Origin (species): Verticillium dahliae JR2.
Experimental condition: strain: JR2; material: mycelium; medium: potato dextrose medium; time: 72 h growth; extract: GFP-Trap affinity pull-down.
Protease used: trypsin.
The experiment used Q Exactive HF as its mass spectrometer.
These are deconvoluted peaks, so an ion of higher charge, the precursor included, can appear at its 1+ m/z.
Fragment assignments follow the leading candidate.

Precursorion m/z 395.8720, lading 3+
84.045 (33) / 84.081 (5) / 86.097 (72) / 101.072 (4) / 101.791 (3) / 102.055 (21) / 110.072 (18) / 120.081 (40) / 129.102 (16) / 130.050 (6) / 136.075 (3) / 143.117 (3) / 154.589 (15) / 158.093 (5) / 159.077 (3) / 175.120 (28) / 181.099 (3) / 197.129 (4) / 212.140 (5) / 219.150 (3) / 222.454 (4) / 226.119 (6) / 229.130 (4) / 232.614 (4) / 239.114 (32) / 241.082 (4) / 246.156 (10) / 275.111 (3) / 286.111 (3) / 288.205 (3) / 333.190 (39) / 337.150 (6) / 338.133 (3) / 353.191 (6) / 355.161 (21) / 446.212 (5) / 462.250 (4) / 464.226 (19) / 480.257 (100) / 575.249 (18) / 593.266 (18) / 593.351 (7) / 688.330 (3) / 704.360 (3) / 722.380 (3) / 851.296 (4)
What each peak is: 175.120 y(1)+; 246.156 y(2)+; 333.190 y(3)+; 480.257 y(4)+; 593.351 y(5)+; 722.380 y(6)+; 239.114 b(2)+; 464.226 b(4)+; 232.614 b(4)++; 593.266 b(5)+; 158.093 y(1)-NH3+; 229.130 y(2)-NH3+; 462.250 y(4)-H2O+; 704.360 y(6)-H2O+; 446.212 b(4)-H2O+; 575.249 b(5)-H2O+; 688.330 b(6)-H2O+; 159.077 internal SA; 226.119 internal PQ; 337.150 internal PQE-H2O; 355.161 internal PQE; 84.045 imm(E-H2O); 86.097 imm(L/I); 101.072 imm(Q); 102.055 imm(E); 110.072 imm(H); 120.081 imm(F)
Peptide candidates:
* HTPQEIFSAR | 0.99
Mods: none | Elemental formula: C52H80N16O16 | Intensity explained: 84% | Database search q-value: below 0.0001 | Precursor neutral mass: 1184.594 Da